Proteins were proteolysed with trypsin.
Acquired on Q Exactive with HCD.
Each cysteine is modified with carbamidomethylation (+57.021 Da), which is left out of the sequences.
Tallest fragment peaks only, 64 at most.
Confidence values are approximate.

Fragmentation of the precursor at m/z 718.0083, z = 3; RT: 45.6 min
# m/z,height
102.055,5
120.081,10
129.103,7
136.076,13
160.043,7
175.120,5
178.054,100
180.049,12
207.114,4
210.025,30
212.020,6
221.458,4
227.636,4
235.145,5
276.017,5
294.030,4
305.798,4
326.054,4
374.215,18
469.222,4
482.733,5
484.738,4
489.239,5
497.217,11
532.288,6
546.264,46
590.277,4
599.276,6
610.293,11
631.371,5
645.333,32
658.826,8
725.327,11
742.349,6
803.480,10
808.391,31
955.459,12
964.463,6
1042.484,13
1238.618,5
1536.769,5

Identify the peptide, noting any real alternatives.
(pyro)-QFTHIDKEQSFYVGDAAGR
Confidence: 0.99

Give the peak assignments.
102.055 -> E immonium, 120.081 -> F immonium, 136.076 -> Y immonium, 175.120 -> y_1, 374.215 -> y_4, 469.222 -> y_9-H2O^2, 482.733 -> b_8-H2O^2, 489.239 -> y_5, 497.217 -> b_4, 546.264 -> y_6, 590.277 -> b_10-H2O^2, 599.276 -> b_10^2, 610.293 -> b_5, 645.333 -> y_7, 725.327 -> b_6, 808.391 -> y_8, 955.459 -> y_9, 964.463 -> b_8-H2O, 1042.484 -> y_10